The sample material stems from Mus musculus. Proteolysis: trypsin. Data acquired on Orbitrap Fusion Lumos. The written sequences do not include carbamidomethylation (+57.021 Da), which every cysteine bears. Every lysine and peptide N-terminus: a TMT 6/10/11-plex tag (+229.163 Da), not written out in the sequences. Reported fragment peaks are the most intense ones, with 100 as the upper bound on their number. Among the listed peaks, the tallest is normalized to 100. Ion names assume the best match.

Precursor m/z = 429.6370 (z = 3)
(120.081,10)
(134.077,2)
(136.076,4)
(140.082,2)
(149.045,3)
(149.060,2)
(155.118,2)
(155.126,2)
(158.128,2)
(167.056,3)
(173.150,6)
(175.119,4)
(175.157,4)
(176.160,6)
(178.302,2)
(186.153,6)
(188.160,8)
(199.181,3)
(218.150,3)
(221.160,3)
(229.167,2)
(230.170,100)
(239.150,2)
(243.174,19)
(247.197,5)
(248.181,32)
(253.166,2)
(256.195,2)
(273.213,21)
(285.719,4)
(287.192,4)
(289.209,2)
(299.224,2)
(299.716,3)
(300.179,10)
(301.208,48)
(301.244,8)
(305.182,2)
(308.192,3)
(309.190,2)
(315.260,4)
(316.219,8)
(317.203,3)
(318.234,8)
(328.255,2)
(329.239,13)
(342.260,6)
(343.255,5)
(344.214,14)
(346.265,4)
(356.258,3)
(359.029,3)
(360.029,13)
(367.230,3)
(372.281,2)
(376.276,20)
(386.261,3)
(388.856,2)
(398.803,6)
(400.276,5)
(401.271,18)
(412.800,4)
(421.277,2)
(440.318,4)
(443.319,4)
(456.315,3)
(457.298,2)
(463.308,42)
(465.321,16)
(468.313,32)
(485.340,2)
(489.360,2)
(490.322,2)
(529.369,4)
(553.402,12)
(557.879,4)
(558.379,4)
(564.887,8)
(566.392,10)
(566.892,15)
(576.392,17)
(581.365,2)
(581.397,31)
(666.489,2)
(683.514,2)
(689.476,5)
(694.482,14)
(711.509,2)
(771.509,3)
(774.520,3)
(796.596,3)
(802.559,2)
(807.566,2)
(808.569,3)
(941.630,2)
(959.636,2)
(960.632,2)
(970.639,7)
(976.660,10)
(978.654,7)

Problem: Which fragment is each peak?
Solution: 376.276 [y1+ +K]; 463.308 [y2+ +S]; 576.392 [y3+ +L]; 689.476 [y4+ +L]; 802.559 [y5+ +L]; 329.239 [b1+ +V]; 485.340 [b2+ +R]; 243.174 [b2++]; 299.716 [b3++ +L]; 711.509 [b4+ +L]; 356.258 [b4++]; 412.800 [b5++ +L]; 456.315 [b6++ +S]; 558.379 [y3-H2O+]; 941.630 [y6-NH3+]; 468.313 [b2-NH3+]; 581.397 [b3-NH3+]; 694.482 [b4-NH3+]; 807.566 [b5-NH3+]; 301.244 [a1+]; 683.514 [a4+]; 230.170 [cleaved tag]

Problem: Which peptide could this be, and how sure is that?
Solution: VRLLLSK
Certainty: 98%